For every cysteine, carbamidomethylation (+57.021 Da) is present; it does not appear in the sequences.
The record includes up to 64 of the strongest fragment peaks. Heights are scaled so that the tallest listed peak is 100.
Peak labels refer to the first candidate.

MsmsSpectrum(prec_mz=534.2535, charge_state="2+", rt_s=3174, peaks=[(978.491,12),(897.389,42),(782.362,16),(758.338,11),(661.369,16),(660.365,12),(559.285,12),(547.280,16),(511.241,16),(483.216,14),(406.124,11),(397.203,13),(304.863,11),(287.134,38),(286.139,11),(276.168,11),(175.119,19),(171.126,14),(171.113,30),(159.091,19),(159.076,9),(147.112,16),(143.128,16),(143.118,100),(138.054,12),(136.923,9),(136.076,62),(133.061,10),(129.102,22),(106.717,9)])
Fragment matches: y1-H2O+ (129.102) | Y immonium (136.076) | a2+ (143.118) | y1+ (147.112) | b2+ (171.113) | b3+ (286.139) | y3+ (397.203) | y4+ (511.241) | b8+ (758.338) | y7+ (782.362) | y8+ (897.389)
Likeliest peptide: AVDDGVNSYK
Confidence in the match: 0.99
Modified residues: none
Elemental formula: C45H70N12O18
Mass error: -0.6 ppm
Intensity explained: 56%
Backbone bonds with an ion: 6 of 9
Protein: CCT-theta (LOC112292691, A9U1I5)
Protein positions: 396-405
Observed mass: 1066.492 Da

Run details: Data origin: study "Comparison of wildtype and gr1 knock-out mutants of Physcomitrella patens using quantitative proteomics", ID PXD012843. In terms of species, the sample is from Physcomitrium patens. The sample: material: protonema; treatment: high light; time: 1 h; mixed genotypes: wild type background (plastid roGFP2 sensor line) and gr1 knockout. The proteins had been digested by trypsin. Instrument: Q Exactive, HCD.